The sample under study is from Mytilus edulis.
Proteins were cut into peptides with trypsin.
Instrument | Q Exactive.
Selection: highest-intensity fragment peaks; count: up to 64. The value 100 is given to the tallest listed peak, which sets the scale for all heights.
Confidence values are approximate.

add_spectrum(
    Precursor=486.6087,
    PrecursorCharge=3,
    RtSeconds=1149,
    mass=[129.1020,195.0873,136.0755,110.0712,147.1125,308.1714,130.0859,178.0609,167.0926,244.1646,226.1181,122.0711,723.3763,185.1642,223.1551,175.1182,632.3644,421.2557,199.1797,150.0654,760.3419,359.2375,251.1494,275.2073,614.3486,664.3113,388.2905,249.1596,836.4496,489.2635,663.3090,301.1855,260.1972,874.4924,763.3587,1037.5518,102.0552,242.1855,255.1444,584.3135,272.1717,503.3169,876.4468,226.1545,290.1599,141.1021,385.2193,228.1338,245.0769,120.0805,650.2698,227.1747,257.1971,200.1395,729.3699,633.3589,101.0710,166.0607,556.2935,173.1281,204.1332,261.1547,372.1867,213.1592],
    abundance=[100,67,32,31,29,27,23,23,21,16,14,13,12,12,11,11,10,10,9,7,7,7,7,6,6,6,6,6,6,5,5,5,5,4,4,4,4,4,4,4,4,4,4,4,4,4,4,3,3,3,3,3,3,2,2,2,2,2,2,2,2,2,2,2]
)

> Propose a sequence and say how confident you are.
GHILYNKEDIKK
Probability: 0.99
Other candidates: none found

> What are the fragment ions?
[(102.06, "imm(E)"), (110.07, "imm(H)"), (129.10, "y1-H2O"), (130.09, "y1-NH3"), (136.08, "imm(Y)"), (147.11, "y1"), (167.09, "a2"), (195.09, "b2"), (199.18, "internal-IL-CO"), (223.16, "internal-HI-CO"), (227.17, "internal-IL"), (242.19, "internal-IK"), (245.08, "internal-ED"), (251.15, "internal-HI"), (257.20, "y2-H2O"), (275.21, "y2"), (290.16, "b3-H2O"), (308.17, "b3"), (372.19, "internal-NKE"), (388.29, "y3"), (421.26, "b4"), (503.32, "y4"), (584.31, "b5"), (614.35, "y5-H2O"), (632.36, "y5"), (874.49, "y7"), (1037.55, "y8")]

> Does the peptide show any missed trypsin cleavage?
Cleavage was missed after K7 and K11, for a total of 2.